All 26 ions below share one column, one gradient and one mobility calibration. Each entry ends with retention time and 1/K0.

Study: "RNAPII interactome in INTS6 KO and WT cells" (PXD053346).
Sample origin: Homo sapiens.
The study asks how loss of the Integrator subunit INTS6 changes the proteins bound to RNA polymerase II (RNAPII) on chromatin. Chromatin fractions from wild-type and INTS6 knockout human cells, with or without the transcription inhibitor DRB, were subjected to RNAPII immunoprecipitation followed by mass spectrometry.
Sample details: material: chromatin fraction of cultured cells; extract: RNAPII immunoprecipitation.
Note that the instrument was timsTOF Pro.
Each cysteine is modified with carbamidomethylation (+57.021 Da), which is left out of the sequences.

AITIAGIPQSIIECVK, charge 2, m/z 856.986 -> 1/K0 1.078, RT 40.1 min
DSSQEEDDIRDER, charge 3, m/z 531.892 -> 1/K0 0.777, RT 10.1 min
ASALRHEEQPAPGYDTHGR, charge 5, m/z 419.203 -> 1/K0 0.748, RT 8.3 min
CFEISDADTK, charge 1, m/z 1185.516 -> 1/K0 1.095, RT 21.9 min
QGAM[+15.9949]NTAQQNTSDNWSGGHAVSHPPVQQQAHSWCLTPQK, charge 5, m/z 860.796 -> 1/K0 1.027, RT 19.0 min
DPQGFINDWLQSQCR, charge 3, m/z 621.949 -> 1/K0 0.817, RT 40.2 min
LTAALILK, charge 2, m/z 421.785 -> 1/K0 0.782, RT 26.4 min
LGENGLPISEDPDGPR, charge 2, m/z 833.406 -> 1/K0 1.014, RT 23.4 min
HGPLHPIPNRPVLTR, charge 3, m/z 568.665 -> 1/K0 0.822, RT 13.7 min
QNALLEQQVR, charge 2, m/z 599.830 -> 1/K0 0.882, RT 17.0 min
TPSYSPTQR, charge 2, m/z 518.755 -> 1/K0 0.813, RT 9.8 min
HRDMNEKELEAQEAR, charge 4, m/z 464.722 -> 1/K0 0.768, RT 9.1 min
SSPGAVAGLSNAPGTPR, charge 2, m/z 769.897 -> 1/K0 1.003, RT 17.8 min
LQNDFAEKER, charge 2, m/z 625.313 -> 1/K0 0.907, RT 10.4 min
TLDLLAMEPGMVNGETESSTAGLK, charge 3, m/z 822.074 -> 1/K0 1.035, RT 37.5 min
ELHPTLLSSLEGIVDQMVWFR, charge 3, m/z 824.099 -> 1/K0 0.946, RT 43.0 min
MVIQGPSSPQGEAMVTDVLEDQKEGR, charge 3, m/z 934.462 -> 1/K0 1.111, RT 31.6 min
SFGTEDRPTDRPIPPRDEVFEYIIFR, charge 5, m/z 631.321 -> 1/K0 0.885, RT 34.0 min
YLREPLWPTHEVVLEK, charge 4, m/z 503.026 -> 1/K0 0.818, RT 26.3 min
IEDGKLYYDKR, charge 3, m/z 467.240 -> 1/K0 0.763, RT 11.3 min
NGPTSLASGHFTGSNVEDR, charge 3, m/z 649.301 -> 1/K0 0.815, RT 17.1 min
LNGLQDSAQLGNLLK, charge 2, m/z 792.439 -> 1/K0 1.031, RT 35.6 min
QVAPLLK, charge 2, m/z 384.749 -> 1/K0 0.821, RT 17.8 min
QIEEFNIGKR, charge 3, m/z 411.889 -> 1/K0 0.719, RT 17.4 min
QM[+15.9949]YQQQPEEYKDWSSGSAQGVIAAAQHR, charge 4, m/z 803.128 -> 1/K0 0.986, RT 23.9 min
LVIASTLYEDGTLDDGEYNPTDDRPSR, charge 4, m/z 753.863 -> 1/K0 0.946, RT 30.4 min